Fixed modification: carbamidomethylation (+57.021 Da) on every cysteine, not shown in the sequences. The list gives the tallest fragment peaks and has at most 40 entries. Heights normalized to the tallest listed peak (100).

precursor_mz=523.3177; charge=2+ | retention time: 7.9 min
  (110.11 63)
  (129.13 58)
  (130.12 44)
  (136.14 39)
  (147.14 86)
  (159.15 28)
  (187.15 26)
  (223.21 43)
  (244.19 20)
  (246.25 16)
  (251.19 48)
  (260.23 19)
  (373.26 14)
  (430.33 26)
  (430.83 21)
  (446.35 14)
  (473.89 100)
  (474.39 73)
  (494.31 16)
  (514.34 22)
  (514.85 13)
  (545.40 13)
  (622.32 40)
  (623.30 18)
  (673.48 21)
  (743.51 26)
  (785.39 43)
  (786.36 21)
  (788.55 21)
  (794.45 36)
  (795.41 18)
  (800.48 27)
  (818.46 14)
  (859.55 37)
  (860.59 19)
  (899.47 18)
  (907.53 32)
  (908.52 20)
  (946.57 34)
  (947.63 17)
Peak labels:
m/z 473.89: y9++
m/z 147.14: y1
m/z 129.13: y1-H2O
m/z 251.19: b5++
m/z 859.55: y8
m/z 946.57: y9
m/z 159.15: a2
m/z 800.48: b8
m/z 187.15: b2
m/z 430.33: y8++
m/z 514.34: precursor-H2O++
m/z 673.48: y6
m/z 788.55: y7
m/z 860.59: y8 M+1
m/z 899.47: b9
m/z 947.63: y9 M+1
m/z 246.25: y2
m/z 446.35: y4
m/z 373.26: b4
m/z 545.40: y5
Peptide call: VSADKVSIVK
ID confidence: 99%
Formula: C46H84N12O15 | Monoisotopic mass: 1044.6179 Da | Precursor mass error: +2.8 ppm | Intensity explained: 51% | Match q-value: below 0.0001 | Observed mass: 1044.621 Da

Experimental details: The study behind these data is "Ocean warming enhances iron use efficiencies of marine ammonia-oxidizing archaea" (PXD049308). The sample was sourced from Nitrosopumilus maritimus SCM1. Conditions of this sample: strain: SCM1; material: whole cells; medium: trace metal clean medium with 1 mM ammonia. The enzyme used for digestion was trypsin. The mass spectrometer was Orbitrap Fusion. Fragments were measured at unit resolution, so match them within 0.5 m/z.